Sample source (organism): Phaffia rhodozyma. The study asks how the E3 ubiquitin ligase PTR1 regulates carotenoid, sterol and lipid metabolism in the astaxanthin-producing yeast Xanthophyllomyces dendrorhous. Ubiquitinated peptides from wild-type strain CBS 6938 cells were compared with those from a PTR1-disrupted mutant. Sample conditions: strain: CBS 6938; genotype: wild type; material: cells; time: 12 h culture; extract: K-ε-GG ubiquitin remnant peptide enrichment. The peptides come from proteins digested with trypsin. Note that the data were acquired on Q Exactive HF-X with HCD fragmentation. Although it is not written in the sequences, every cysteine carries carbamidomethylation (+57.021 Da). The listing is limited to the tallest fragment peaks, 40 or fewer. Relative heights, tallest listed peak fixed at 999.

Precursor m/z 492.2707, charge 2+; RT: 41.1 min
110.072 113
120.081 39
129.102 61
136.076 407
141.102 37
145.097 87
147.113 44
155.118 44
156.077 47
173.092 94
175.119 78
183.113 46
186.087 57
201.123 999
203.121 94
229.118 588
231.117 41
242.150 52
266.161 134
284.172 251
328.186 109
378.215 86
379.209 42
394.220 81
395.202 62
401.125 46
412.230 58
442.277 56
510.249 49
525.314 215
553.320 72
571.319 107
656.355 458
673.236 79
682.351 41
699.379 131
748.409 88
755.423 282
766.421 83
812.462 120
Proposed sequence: DLVMLQHK [99%]
Precursor mass error: -0.1 ppm
Bonds covered: 6 of 7
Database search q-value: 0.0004
Source protein: Saccharopine dehydrogenase (A0A0F7SZ29)
Peak annotations:
110.072 H immonium
129.102 y1-H2O+
147.113 y1+
201.123 a2+
203.121 int(VM-CO)
229.118 b2+
231.117 int(VM)
242.150 int(LQ)
266.161 y2-H2O+
284.172 y2+
328.186 b3+
378.215 y6++
379.209 int(LQH)
394.220 y3-H2O+
395.202 y3-NH3+
412.230 y3+
510.249 int(MLQH)
525.314 y4+
656.355 y5+
755.423 y6+